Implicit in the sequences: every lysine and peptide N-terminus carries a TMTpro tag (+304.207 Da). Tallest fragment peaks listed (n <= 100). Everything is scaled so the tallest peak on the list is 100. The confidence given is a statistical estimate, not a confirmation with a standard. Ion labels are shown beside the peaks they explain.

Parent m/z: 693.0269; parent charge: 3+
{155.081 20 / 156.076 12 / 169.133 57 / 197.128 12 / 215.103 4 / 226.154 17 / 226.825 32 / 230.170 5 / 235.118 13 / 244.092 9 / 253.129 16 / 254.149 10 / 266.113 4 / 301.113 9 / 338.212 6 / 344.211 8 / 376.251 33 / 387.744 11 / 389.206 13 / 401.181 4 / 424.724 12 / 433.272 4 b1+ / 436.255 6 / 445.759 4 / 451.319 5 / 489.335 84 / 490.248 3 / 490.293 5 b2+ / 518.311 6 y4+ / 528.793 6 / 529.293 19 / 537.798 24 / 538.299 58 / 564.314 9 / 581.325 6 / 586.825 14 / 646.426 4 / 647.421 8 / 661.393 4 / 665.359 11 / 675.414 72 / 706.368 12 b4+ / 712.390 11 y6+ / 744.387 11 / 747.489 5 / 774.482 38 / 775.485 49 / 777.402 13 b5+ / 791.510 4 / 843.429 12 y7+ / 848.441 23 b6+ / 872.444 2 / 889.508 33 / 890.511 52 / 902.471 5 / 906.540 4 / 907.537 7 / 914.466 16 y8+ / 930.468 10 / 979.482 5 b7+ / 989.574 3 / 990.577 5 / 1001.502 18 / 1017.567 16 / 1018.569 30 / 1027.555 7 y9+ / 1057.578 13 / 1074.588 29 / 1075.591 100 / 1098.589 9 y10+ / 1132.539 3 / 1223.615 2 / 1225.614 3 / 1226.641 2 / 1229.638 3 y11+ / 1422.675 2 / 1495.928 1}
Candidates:
1) QGTDAAMALAMGHVMLR: very likely
Formula: C81[13C]7H150N24[15N]2O25S3
Theoretical neutral mass: 2076.0603 Da
Mass error: -0.7 ppm
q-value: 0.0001
Precursor neutral mass: 2076.059 Da
Residues whose order the peaks leave open: T3-D4, G12-H13, V14-R17

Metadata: Proteolysis was carried out with trypsin. Recorded on Orbitrap Fusion Lumos.